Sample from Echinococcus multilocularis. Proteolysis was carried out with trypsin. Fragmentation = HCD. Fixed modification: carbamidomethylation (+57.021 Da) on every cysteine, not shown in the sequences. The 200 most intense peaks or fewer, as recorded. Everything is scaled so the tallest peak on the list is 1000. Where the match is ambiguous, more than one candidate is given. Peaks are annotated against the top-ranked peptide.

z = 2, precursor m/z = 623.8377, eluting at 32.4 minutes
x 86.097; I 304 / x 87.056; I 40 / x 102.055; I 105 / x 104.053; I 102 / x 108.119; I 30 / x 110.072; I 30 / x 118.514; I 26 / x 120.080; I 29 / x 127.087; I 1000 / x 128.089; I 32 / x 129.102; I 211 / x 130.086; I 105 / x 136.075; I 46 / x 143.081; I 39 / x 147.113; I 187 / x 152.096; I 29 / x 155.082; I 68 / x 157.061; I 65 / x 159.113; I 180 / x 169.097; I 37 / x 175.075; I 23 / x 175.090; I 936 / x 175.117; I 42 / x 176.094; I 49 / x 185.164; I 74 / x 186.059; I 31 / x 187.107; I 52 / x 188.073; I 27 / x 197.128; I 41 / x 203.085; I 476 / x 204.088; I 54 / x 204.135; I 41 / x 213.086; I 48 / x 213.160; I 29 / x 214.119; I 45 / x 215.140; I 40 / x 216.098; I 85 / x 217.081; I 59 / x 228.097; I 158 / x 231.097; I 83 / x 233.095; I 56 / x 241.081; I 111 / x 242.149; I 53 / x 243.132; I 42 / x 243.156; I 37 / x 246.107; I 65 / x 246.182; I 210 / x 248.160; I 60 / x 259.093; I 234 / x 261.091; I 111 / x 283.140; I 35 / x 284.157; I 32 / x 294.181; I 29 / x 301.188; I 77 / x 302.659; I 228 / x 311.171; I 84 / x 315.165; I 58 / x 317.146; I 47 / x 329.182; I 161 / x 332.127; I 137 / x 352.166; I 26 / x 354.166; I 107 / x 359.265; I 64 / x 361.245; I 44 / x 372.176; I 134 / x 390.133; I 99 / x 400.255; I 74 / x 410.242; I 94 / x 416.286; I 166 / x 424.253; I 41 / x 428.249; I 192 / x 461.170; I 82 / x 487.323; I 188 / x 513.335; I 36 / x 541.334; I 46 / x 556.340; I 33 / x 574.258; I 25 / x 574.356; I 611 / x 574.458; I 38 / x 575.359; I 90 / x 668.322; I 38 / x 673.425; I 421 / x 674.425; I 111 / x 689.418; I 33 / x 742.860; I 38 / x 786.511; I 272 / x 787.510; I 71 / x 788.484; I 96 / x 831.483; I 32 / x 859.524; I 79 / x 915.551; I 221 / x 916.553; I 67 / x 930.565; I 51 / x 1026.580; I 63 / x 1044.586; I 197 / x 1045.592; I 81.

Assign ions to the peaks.
147.113 -> y_1 +K, 246.182 -> y_2 +V, 359.265 -> y_3 +L, 416.286 -> y_4 +G, 487.323 -> y_5 +A, 574.356 -> y_6 +S, 673.425 -> y_7 +V, 786.511 -> y_8 +L, 915.551 -> y_9 +E, 1044.586 -> y_10 +E, 203.085 -> b_2 +AM, 332.127 -> b_3 +E, 461.170 -> b_4 +E, 574.258 -> b_5 +L, 129.102 -> y_1-H2O, 130.086 -> y_1-NH3, 556.340 -> y_6-H2O, 1026.580 -> y_10-H2O, 175.090 -> a_2, 159.113 -> internal VS-CO, 169.097 -> internal VS-H2O, 185.164 -> internal LV-CO, 187.107 -> internal VS, 213.160 -> internal LV, 215.140 -> internal EL-CO, 216.098 -> internal SAG, 231.097 -> internal EE-CO, 233.095 -> internal ME-CO, 241.081 -> internal EE-H2O, 242.149 -> internal AGL, 243.132 -> internal EL, 259.093 -> internal EE, 261.091 -> internal ME, 315.165 -> internal VSAG, 329.182 -> internal SAGL, 354.166 -> internal EEL-H2O, 372.176 -> internal EEL, 390.133 -> internal MEE, 86.097 -> Imm-L/I, 102.055 -> Imm-E, 104.053 -> Imm-M, 176.094 -> a_2 13C, 204.088 -> b_2 13C, 575.359 -> y_6 13C, 674.425 -> y_7 13C, 787.510 -> y_8 13C, 916.553 -> y_9 13C, 1045.592 -> y_10 13C

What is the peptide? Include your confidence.
AMEELVSAGLVK, probability 99%

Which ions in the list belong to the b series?
b2, b3, b4 and b5.

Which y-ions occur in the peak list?
y1, y2, y3, y4, y5, y6, y7, y8, y9 and y10.